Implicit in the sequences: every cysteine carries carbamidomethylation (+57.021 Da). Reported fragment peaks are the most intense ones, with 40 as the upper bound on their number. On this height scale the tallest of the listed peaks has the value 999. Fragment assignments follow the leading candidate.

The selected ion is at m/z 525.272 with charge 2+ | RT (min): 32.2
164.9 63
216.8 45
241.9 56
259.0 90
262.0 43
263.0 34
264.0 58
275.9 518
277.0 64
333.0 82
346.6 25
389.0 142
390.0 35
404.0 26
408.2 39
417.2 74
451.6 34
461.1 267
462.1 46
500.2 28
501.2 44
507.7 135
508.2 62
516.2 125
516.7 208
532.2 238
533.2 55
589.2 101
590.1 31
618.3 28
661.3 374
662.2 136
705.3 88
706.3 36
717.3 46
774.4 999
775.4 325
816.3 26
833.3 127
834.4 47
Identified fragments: y2 +SR = 262.0 | y3 +A = 333.0 | y4 +A = 404.0 | y5 +G = 461.1 | y6 +A = 532.2 | y7 +E = 661.3 | y8 +L = 774.4 | y9++ +Q = 451.6 | b2 +FQ = 275.9 | b3 +L = 389.0 | b5 +EA = 589.2 | b7 +GA = 717.3 | b2-NH3 = 259.0 | b4-H2O = 500.2 | b4-NH3 = 501.2 | a6 = 618.3 | precursor-H2O++ = 516.2 | b3 M+1 = 390.0 | y5 M+1 = 462.1 | y6 M+1 = 533.2 | b5 M+1 = 590.1 | y7 M+1 = 662.2 | y8 M+1 = 775.4
Best candidate: FQLEAGAASR
Assignment confidence: firm
Mods: none
Formula: C45H72N14O15
Calculated monoisotopic mass: 1048.5302 Da
Observed mass: 1048.529 Da
Order not shown by the fragments: S9-R10

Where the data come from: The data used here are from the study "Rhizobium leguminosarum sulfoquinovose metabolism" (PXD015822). The biological material was derived from Rhizobium cf. leguminosarum. Digested with trypsin. Fragmentation by CID; spectra measured on LTQ Orbitrap Elite. Fragment tolerance: 0.5 m/z.